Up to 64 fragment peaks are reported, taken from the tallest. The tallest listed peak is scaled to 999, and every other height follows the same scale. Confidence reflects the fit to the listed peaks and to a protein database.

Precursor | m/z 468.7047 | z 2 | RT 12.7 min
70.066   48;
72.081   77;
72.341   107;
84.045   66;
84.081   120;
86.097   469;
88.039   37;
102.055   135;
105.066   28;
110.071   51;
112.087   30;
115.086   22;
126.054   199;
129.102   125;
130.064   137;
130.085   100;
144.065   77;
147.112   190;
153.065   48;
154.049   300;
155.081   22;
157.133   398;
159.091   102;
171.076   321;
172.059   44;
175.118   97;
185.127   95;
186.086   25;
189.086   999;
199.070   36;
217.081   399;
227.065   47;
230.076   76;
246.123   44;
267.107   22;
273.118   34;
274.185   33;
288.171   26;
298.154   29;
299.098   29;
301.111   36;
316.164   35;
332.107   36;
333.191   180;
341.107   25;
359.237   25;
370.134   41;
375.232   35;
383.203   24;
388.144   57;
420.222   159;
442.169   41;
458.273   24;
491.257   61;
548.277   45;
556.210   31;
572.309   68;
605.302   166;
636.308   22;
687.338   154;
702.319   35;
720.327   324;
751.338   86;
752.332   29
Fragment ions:
  147.112 y1
  333.191 y2
  420.222 y3
  491.257 y4
  548.277 y5
  605.302 y6
  720.327 y7
  217.081 b2
  332.107 b3
  129.102 y1-H2O
  130.085 y1-NH3
  316.164 y2-NH3
  702.319 y7-H2O
  199.070 b2-H2O
  189.086 a2
  186.086 int(GGA)
  230.076 int(DGG)
  273.118 int(GGAS)
  301.111 int(DGGA)
  84.045 imm(E-H2O)
  84.081 imm(K-NH3)
  88.039 imm(D)
  102.055 imm(E)
  159.091 imm(W)
Candidate peptides:
1. SEDGGASWK | 0.99
Modifications: none
Cleavages seen: 7 of 8
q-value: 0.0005
Source protein: Sortilin N-terminal domain-containing protein (NITMOv2_0612, A0A0K2G7W5)
Stretches of unproven order: S1-E2

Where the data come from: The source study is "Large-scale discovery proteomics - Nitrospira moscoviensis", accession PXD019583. The sample comes from Nitrospira moscoviensis. Conditions of this sample: run type: fraction series; strain: M-1; genome: NZ_CP011801.1; material: cells; medium: NOB mineral salts medium with nitrite; setting: membrane bioreactor, steady state; extract: soluble protein fraction, high pH reversed-phase fractionated; fraction: high pH fraction 1. Protein cleavage by trypsin. Note that the instrument was Q Exactive.